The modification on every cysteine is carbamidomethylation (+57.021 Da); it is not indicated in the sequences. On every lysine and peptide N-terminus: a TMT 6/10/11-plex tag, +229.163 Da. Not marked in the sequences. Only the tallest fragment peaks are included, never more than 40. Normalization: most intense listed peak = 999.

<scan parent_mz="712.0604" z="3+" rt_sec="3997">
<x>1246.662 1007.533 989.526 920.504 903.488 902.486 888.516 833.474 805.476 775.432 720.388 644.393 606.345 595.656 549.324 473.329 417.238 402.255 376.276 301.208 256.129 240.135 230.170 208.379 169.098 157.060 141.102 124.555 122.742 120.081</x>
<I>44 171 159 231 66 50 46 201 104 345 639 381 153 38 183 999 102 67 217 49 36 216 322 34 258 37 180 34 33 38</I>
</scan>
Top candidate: ATFGNLSSPAAIMGNPK (0.99)
Molecular formula: C89[13C]8H158N22[15N]2O27S
Calculated monoisotopic mass: 2133.1658 Da
Share of listed intensity explained: 94%
Bonds covered: 13 of 16
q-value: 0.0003
Precursor neutral mass: 2133.159 Da
Specificity: one end was not made by the enzyme
Residues the ladder does not order: P9-A11, G14-N15
Peak assignments:
376.28 y1
473.33 y2
644.39 y4
775.43 y5
888.52 y6
301.21 b1
402.26 b2
549.32 b3
606.35 b4
720.39 b5
833.47 b6
920.50 b7
1007.53 b8
1246.66 b11
902.49 b7-H2O
989.53 b8-H2O
805.48 a6
141.10 int(PA-CO)
169.10 int(PA)
240.14 int(PAA)
256.13 int(SPA)
120.08 F immonium
230.17 tag ion

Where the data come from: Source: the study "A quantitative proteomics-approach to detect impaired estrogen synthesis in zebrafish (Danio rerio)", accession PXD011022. Sample organism: Danio rerio. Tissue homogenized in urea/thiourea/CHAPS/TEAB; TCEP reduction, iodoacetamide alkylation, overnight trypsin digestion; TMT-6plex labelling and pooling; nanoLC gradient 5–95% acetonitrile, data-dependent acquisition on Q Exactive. Experimental condition: material: liver; time: 21 days exposure. For digestion, trypsin was used. MS instrument: Q Exactive.